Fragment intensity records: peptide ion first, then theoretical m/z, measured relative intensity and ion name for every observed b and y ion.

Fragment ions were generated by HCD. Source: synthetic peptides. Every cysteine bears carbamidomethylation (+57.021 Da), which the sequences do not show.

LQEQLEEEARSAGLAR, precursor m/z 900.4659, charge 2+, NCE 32
175.119/909 = y1
242.150/669 = b2
246.156/70 = y2
359.240/40 = y3
371.193/380 = b3
401.238/240 = y8++
416.262/60 = y4
465.759/290 = y9++
487.299/150 = y5
499.251/210 = b4
530.281/490 = y10++
574.331/470 = y6
594.802/140 = y11++
612.335/150 = b5
651.344/170 = y12++
715.373/999 = y13++
721.350/50 = b13++
741.378/50 = b6
779.895/350 = y14++
801.469/260 = y8
843.924/260 = y15++
1059.554/70 = y10
1188.597/60 = y11
1226.601/80 = b10
1313.633/50 = b11
1554.776/50 = b14
1625.813/400 = b15

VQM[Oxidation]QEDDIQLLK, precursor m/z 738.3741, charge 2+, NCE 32
147.113/529 = y1
228.134/999 = b2
260.197/420 = y2
373.281/390 = y3
375.170/210 = b3
501.340/320 = y4
503.228/60 = b4
614.424/290 = y5
624.811/240 = y10++
688.840/170 = y11++
729.451/200 = y6
844.477/420 = y7
862.325/100 = b7
973.520/579 = y8
975.409/40 = b8
1101.579/370 = y9
1248.614/539 = y10

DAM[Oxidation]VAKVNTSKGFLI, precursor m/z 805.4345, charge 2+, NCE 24
334.107/500 = b3
433.175/250 = b4
504.212/250 = b5
683.345/500 = b13++
731.376/500 = b7
739.887/999 = b14++
747.921/250 = y14++

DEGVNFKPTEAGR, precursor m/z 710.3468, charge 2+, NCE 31
175.119/60 = y1
232.140/50 = y2
245.077/120 = b2
302.098/320 = b3
303.178/90 = y3
401.167/80 = b4
510.267/110 = y9++
588.312/160 = y11++
630.321/999 = y6
652.833/70 = y12++
662.278/70 = b6
758.416/250 = y7
905.484/170 = y8
1019.527/340 = y9

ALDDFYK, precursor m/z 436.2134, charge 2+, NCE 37
147.113/609 = y1
185.128/210 = b2
300.155/10 = b3
310.176/999 = y2
457.245/340 = y3
572.271/190 = y4
687.298/390 = y5
800.383/50 = y6

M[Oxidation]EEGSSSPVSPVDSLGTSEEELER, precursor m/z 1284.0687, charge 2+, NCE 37
175.119/500 = y1
277.085/569 = b2
304.162/130 = y2
406.128/589 = b3
417.246/240 = y3
463.149/230 = b4
546.288/280 = y4
550.181/250 = b5
675.331/280 = y5
804.373/100 = y6
891.405/320 = y7
992.453/250 = y8
1049.475/769 = y9
1162.559/260 = y10
1249.591/989 = y11
1364.618/390 = y12
1560.739/999 = y14
1647.771/460 = y15
1843.892/420 = y17
1930.924/100 = y18